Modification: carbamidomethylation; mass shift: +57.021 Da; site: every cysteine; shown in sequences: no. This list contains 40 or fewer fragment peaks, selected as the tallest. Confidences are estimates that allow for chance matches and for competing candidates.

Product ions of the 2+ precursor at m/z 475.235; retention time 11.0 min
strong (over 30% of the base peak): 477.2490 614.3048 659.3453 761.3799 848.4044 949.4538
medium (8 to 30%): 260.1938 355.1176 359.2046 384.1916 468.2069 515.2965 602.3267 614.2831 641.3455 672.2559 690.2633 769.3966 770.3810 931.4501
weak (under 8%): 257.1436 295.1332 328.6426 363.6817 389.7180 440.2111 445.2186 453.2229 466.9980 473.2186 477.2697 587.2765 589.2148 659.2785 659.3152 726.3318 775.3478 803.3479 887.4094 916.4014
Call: TSFHGCIK
Reliability: very high
Mods: only the fixed ones
Backbone bonds with an ion: 6 of 7
Taxon: Mus musculus
Residues the ladder does not order: G5-C6
Peak assignments: y5 (614.3048) | precursor (949.4538) | y6 (761.3799) | y4 (477.2490) | y7 (848.4044) | b6 (690.2633) | b6-H2O (672.2559) | int HGC (355.1176) | y2 (260.1938) | a4 (445.2186) | b7 (803.3479) | b4 (473.2186) | a7 (775.3478)

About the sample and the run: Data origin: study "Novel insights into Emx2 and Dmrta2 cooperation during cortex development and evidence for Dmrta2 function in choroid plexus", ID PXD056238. The sample comes from Mus musculus. Proteolysis: trypsin. MS instrument: timsTOF Pro.